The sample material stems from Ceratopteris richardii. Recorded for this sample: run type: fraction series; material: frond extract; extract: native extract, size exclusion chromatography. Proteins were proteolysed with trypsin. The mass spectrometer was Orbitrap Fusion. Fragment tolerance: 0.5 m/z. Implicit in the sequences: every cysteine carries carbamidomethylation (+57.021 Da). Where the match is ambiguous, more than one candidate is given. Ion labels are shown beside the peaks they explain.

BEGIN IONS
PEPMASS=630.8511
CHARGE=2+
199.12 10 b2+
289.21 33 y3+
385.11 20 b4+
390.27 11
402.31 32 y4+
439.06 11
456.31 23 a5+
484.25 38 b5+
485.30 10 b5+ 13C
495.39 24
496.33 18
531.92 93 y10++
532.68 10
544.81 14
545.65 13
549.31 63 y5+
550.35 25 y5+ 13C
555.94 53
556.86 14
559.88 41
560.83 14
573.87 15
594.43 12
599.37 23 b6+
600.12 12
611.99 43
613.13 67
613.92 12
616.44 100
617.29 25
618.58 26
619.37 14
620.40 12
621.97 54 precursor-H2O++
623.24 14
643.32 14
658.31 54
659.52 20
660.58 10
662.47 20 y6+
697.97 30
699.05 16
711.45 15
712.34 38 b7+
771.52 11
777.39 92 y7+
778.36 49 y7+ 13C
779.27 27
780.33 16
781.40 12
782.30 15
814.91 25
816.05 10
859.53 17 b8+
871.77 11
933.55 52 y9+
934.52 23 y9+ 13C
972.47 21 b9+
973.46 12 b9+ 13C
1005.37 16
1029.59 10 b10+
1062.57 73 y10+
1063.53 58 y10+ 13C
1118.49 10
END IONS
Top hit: VVEGVDIFLGGR (99%)
Share of listed intensity explained: 50%
Backbone bonds with an ion: 9 of 11
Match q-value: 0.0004
Protein's organism: Ceratopteris richardii